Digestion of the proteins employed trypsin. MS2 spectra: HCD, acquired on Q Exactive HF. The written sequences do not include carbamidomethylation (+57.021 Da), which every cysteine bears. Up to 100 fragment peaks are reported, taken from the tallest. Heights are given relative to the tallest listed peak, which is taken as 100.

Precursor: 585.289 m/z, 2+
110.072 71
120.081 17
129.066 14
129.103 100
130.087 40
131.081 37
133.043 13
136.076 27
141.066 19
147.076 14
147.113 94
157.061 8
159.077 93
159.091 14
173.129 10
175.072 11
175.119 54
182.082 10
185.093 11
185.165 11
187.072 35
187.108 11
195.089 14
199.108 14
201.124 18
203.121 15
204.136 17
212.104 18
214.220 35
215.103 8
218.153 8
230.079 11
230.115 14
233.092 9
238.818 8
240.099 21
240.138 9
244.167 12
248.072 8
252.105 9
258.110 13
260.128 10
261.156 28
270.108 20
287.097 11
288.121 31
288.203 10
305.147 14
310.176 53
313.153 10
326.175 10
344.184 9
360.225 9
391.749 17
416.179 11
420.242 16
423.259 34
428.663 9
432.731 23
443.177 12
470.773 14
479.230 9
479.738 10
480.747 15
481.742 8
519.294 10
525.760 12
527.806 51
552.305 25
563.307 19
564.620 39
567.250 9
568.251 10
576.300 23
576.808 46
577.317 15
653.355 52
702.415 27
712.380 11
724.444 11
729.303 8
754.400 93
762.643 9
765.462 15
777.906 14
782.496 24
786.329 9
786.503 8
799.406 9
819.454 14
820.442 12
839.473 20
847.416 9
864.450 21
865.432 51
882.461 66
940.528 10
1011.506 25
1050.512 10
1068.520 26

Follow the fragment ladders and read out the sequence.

At charge 2+, a precursor m/z of 585.289 gives a neutral mass of 1168.563 Da.

y ladder (C-terminus first), start = water + proton (19.018):
y1 147.113: +128.095 = K
y2 310.176: +163.063 = Y
y3 423.259: +113.083 = L/I
y4 552.305: +129.046 = E
y5 653.355: +101.050 = T
y6 754.400: +101.045 = T
y7 882.461: +128.061 = Q
y8 1011.506: +129.045 = E
y9 1068.520: +57.014 = G
From: last y ion; to: whole peptide (MH+); difference: 101.05 = T

The b-ion series, read from the N-terminus, with a start of 1.007 (one proton):
b2 159.077: +158.070 = a gap, perhaps A + S, or G + T
b3 288.121: +129.044 = E
b4 416.179: +128.058 = Q

The spectrum matches TGEQTTELYK, whose calculated mass is 1168.561 Da. Telling L from I takes more than these masses.

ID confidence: 99%
Explained peaks: 129.103: y1-H2O, 130.087: y1-NH3, 131.081: a2, 136.076: Y immonium, 141.066: b2-H2O, 147.113: y1, 159.077: b2, 187.072: GE internal, 212.104: QT-H2O internal, 230.115: QT internal, 240.099: EQ-H2O internal, 258.110: EQ internal, 260.128: a3, 270.108: b3-H2O, 288.121: b3, 310.176: y2, 326.175: TEL-H2O internal, 344.184: TEL internal, 416.179: b4, 423.259: y3, 432.731: y7-H2O++, 525.760: y9-H2O++, 552.305: y4, 653.355: y5, 729.303: b7-H2O, 754.400: y6, 864.450: y7-H2O, 865.432: y7-NH3, 882.461: y7, 1011.506: y8, 1050.512: y9-H2O, 1068.520: y9